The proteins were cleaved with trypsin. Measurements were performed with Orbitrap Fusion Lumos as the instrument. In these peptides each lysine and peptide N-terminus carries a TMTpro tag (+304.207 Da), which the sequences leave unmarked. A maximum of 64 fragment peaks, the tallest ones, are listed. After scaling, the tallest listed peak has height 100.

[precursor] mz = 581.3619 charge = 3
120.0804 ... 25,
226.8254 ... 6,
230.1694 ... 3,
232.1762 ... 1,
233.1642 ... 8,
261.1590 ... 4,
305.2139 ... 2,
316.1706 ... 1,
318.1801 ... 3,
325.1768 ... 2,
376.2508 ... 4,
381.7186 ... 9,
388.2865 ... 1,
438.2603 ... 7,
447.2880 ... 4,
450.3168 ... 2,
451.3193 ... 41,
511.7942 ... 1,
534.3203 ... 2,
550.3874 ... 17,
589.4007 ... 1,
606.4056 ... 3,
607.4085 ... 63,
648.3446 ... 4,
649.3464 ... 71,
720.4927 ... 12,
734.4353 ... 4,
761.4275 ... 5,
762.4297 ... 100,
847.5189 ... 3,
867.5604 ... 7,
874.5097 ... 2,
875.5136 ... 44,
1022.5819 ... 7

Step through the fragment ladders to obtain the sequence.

Precursor m/z 581.3619, charge 3+, neutral mass 1741.064 Da.

The y series is read from the C-terminus and starts from water plus a proton (19.018):
y1 451.3193: +432.3015 = K(+304.21)
y2 550.3874: +99.0681 = V
y3 607.4085: +57.0211 = G
y4 720.4927: +113.0842 = L/I
y5 867.5604: +147.0677 = F
From the last y ion to the intact peptide (MH+): 874.51 = a stretch that the mass alone does not identify

b ladder (N-terminus first), start = proton (1.007):
b1 376.2508: +375.2435 = A with the terminal +304.21
b2 447.2880: +71.0372 = A
b3 534.3203: +87.0323 = S
b4 649.3464: +115.0261 = D
b5 762.4297: +113.0833 = L/I
b6 875.5136: +113.0839 = L/I
b7 1022.5819: +147.0683 = F

The matched sequence, AASDLIFLGVK, has a theoretical mass of 1741.064 Da. The steps do not tell L from I, so the letters chosen there are not shown by the ladders.

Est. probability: 99%
Assignments: b5 762.43, b4 649.35, y3 607.41, b6 875.51, y1 451.32, immonium F 120.08, y2 550.39, y4 720.49, IF-28 internal 233.16, b7 1022.58, y5 867.56, IF internal 261.16, b1 376.25, a5 734.44, b2 447.29, a6 847.52, FLG internal 318.18, whole tag 305.21, b3 534.32, y3-18 589.40